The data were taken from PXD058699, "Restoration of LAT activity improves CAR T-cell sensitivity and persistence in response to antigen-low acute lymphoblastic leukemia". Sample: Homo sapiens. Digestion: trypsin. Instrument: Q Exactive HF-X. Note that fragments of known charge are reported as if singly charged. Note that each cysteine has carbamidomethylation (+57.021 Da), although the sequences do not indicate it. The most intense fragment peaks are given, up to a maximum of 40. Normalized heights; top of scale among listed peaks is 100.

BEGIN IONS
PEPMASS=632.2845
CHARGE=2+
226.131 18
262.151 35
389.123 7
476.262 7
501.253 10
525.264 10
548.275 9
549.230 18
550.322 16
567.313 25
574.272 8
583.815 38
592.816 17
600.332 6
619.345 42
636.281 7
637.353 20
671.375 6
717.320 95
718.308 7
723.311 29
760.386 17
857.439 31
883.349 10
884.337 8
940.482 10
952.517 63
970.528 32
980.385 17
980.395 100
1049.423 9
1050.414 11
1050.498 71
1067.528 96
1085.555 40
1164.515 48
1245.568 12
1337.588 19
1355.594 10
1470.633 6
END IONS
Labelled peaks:
ion	m/z
y8	760.386
y9 +P	857.439
y10-H3PO4	940.482
b3-H2O	389.123
Proposed peptides:
1. QPT(+79.97)PPSEAAASK 90%
Modifications: phosphorylation on T3
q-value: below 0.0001
Protein match: Kinectin (KTN1, Q86UP2)